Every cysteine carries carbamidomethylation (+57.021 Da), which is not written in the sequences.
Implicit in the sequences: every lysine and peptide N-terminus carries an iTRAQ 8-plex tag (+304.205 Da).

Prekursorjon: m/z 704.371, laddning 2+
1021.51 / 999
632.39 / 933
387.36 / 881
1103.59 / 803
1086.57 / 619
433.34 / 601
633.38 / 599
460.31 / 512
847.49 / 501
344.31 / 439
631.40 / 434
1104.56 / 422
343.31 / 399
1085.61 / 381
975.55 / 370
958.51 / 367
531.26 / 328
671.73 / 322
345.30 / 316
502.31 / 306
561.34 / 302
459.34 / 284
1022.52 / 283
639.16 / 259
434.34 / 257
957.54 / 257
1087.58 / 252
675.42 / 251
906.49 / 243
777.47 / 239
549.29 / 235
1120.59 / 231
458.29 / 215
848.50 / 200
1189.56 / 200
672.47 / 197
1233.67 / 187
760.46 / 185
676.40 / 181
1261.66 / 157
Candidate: QQSEEDVLR (prob. 99%)
Calculated mass: 1406.7308 Da; Intensity explained: 49%; Bonds covered: 8 of 8; Neutral mass: 1406.727 Da; Order not shown by the fragments: none
What each peak is: y(3) = 387.36, y(4) = 502.31, y(5) = 631.40, y(6) = 760.46, y(7) = 847.49, y(8) = 975.55, b(1) = 433.34, b(2) = 561.34, b(4) = 777.47, b(5) = 906.49, b(6) = 1021.51, b(7) = 1120.59, b(8) = 1233.67, y(8)-H2O = 957.54, b(7)-NH3 = 1103.59, y(7) isotope = 848.50, b(6) isotope = 1022.52, b(7)-NH3 isotope = 1104.56

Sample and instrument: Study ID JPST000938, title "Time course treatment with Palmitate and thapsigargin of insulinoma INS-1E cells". This sample is of Rattus rattus origin. Conditions of this sample: material: INS-1E insulinoma cells; strain: INS-1E. Digestion was done with trypsin. Mass spectrometer: LTQ Orbitrap Velos. Fragmentation method: CID. Fragment m/z values are accurate only to about 0.5.